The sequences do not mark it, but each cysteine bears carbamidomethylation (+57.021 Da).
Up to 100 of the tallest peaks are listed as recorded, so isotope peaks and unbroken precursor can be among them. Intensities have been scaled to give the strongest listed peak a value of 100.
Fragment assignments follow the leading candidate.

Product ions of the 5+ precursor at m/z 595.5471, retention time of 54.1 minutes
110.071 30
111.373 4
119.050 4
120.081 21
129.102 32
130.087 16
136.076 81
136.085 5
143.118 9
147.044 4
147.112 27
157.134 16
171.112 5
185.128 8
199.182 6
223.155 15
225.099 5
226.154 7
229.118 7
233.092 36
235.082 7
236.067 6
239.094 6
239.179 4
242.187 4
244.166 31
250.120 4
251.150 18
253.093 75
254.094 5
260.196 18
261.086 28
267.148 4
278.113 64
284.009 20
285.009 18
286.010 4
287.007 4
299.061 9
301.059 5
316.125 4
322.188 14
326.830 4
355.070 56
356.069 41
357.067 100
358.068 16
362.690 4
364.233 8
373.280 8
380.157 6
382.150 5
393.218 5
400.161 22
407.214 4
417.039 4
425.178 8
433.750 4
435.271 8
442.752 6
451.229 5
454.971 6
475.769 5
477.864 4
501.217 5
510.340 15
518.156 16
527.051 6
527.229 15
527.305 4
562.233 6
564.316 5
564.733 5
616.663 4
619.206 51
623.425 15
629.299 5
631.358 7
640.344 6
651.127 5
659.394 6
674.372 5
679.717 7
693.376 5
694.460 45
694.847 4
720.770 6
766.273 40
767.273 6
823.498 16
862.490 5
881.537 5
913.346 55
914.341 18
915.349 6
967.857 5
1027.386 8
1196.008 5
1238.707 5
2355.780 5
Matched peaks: y1+ at 147.11 | y2+ at 260.20 | y3+ at 373.28 | y4+ at 510.34 | y5+ at 623.43 | y6+ at 694.46 | y7+ at 823.50 | y16++ at 881.54 | y20+++ at 720.77 | b2+ at 253.09 | b3+ at 400.16 | b5+ at 629.30 | b7++ at 407.21 | b19+++ at 679.72 | y1-H2O+ at 129.10 | y1-NH3+ at 130.09 | y2-H2O+ at 242.19 | b2-H2O+ at 235.08 | b3-H2O+ at 382.15 | b6-H2O++ at 362.69 | a2+ at 225.10 | internal GSGN at 316.13 | internal AIH at 322.19 | internal IHI at 364.23 | internal AIHI at 435.27 | internal EAIH at 451.23 | immonium H at 110.07 | immonium F at 120.08 | b2+ iso1 at 254.09
Peptide: DHFTKLAVEAVLRLKGSGNLEAIHIIK picked at isotope +1 - 0.90
PTMs: none; Monoisotopic mass: 2971.6971 Da; Share of listed intensity explained: 30%; Cleavages seen: 13 of 26; Protein match: T-complex protein 1 subunit beta (CCT2, P78371); Protein positions: 177-203; Species: Homo sapiens; Observed mass: 2972.699 Da (M+1 peak); Stretches of unproven order: D1-H2, T4-K5, L6-A7, V8-V11, L12-N19

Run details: Sample species: Homo sapiens. Digest: trypsin. Peptides were fragmented with HCD.